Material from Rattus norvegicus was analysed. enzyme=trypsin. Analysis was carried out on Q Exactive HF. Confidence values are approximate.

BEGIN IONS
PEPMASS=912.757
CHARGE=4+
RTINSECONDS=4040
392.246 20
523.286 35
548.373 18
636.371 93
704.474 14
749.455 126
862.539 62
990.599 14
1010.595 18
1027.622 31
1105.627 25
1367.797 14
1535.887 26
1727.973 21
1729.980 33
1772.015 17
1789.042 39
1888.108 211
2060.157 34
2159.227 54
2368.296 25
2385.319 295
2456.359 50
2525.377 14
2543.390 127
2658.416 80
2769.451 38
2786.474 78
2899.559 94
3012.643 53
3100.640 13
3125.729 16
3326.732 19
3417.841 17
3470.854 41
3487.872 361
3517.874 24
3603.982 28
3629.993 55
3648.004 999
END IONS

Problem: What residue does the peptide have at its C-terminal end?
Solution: Lysine (K).

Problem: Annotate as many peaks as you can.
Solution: {"b1+": 392.246, "b2+": 523.286, "y2+": 548.373, "b3+": 636.371, "y3+": 704.474, "b4+": 749.455, "b5+": 862.539, "b6+": 990.599, "y6-NH3+": 1010.595, "y6+": 1027.622, "b7+": 1105.627, "y10+": 1367.797, "y12+": 1535.887, "y14-NH3+": 1772.015, "y14+": 1789.042, "y15+": 1888.108, "y17+": 2060.157, "y18+": 2159.227, "y20-NH3+": 2368.296, "y20+": 2385.319, "y21+": 2456.359, "y22-H2O+": 2525.377, "y22+": 2543.390, "y23+": 2658.416, "y24-NH3+": 2769.451, "y24+": 2786.474, "y25+": 2899.559, "y26+": 3012.643, "b27+": 3100.640, "y27+": 3125.729, "prec+": 3648.004}

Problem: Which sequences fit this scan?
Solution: (tmtpro)-SMIILQDSAPEVGDVPRPAPAATPPERPK(tmtpro)
Estimated confidence: very high

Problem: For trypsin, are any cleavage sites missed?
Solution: It has none.

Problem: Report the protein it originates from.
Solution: SH3 and multiple ankyrin repeat domains protein 3 (Shank3, Q9JLU4), residues 891 to 919; the same sequence is also encoded elsewhere (other genes: 1).